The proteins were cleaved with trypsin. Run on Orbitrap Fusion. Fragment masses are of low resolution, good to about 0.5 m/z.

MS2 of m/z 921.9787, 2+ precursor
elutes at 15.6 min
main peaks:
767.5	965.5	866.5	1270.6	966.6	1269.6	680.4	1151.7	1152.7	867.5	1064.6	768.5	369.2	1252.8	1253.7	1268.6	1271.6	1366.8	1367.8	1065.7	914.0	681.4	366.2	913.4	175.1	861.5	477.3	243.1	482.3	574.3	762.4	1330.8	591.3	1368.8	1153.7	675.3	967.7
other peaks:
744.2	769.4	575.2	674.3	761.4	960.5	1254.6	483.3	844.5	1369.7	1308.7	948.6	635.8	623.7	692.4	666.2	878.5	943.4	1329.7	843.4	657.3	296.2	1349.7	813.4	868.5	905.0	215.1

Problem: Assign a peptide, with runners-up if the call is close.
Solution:
* FSNQNTSVVVSPTIGHR, very strong, 99%

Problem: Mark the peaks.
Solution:
- 767.5: y7
- 965.5: y9
- 866.5: y8
- 966.6: y9 M+1
- 680.4: y6
- 1151.7: y11
- 1152.7: y11 M+1
- 867.5: y8 M+1
- 1064.6: y10
- 768.5: y7 M+1
- 369.2: y3
- 1252.8: y12
- 1253.7: y12 M+1
- 1366.8: y13
- 1367.8: y13 M+1
- 1065.7: y10 M+1
- 681.4: y6 M+1
- 175.1: y1
- 861.5: b8-NH3
- 477.3: b4
- 482.3: y4
- 574.3: b5-NH3
- 762.4: b7-NH3
- 591.3: b5
- 675.3: b6-NH3
- 674.3: b6-H2O
- 761.4: b7-H2O
- 960.5: b9-NH3
- 948.6: y9-NH3
- 692.4: b6
- 878.5: b8
- 1349.7: y13-NH3

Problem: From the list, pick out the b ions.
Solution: b4, b5, b6 and b8.